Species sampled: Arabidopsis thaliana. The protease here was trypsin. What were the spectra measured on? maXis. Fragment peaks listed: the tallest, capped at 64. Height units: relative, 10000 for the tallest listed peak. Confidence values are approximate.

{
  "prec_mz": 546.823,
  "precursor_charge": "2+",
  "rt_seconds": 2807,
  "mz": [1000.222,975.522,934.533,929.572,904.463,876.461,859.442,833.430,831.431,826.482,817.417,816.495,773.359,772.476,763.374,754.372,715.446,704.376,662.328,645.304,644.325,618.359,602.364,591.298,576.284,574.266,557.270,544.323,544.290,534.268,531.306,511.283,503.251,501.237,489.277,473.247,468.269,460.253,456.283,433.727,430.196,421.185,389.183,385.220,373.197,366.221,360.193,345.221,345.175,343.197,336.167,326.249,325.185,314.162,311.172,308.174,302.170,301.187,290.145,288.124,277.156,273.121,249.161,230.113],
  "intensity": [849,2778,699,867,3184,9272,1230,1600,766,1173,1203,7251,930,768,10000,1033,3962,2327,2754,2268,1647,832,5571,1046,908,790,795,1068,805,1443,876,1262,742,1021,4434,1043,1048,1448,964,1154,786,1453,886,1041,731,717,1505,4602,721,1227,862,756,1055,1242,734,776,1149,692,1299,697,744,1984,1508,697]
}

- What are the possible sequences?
  - YLTILSNIR: 0.99

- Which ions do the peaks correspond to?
  y4 = 489.277, y5 = 602.364, y6 = 715.446, y7 = 816.495, y8 = 929.572, b2 = 277.156, y3-NH3 = 385.220, y8-H2O 2+ = 456.283, b3-H2O = 360.193, a2 = 249.161

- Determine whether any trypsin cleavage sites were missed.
  No missed sites.